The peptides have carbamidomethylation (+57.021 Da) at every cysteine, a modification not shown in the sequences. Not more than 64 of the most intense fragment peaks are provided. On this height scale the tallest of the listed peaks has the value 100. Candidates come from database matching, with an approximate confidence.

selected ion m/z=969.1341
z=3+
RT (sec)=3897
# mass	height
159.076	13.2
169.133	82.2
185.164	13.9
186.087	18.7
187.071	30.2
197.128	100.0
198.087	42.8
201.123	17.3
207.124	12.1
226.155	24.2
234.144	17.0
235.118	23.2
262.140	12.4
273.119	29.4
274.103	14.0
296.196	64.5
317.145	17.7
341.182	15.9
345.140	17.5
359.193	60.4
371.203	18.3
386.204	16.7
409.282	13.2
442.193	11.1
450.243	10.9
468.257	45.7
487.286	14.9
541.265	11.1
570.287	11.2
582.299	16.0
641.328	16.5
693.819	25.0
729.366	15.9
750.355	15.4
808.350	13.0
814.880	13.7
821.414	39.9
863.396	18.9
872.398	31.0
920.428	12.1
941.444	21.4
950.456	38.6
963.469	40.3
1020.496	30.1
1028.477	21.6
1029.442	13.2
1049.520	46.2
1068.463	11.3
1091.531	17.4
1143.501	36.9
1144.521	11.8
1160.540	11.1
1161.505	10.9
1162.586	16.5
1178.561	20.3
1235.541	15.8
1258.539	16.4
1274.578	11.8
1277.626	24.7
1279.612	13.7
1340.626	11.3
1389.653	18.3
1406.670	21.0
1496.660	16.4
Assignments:
| m/z | ion |
|---|---|
| 262.140 | y2 |
| 359.193 | y3 |
| 487.286 | y4 |
| 821.414 | y8 |
| 950.456 | y9 |
| 1049.520 | y10 |
| 1277.626 | y12 |
| 1406.670 | y13 |
| 1340.626 | y26++ |
| 226.155 | b2 |
| 570.287 | b6 |
| 641.328 | b7 |
| 941.444 | b10 |
| 1028.477 | b11 |
| 1143.501 | b12 |
| 693.819 | b14++ |
| 750.355 | b15++ |
| 814.880 | b16++ |
| 872.398 | b17++ |
| 341.182 | y3-H2O |
| 1389.653 | y13-NH3 |
| 863.396 | b17-H2O++ |
| 920.428 | b18-NH3++ |
| 963.469 | prec-NH3+++ |
| 186.087 | int AGG |
| 345.140 | int SAGE |
| 442.193 | int PSAGE |
Sequences that fit:
  KPSAGEAGGWSDKDLEDIVEGGGYKPDK 99%
Chemical formula: C126H193N33O46 | Monoisotopic mass: 2904.3777 Da | Mass error: +0.9 ppm | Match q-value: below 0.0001 | Organism: Mus musculus | Observed mass: 2904.380 Da

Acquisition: Species of origin: Mus musculus. Conditions of this sample: strain: C57; material: sensorimotor cortex homogenate; treatment: alpha-synuclein preformed fibrils; time: 3 months post-injection; extract: phosphopeptide enrichment (PolyMAC). Digested with trypsin. Acquired on Orbitrap Fusion Lumos with HCD.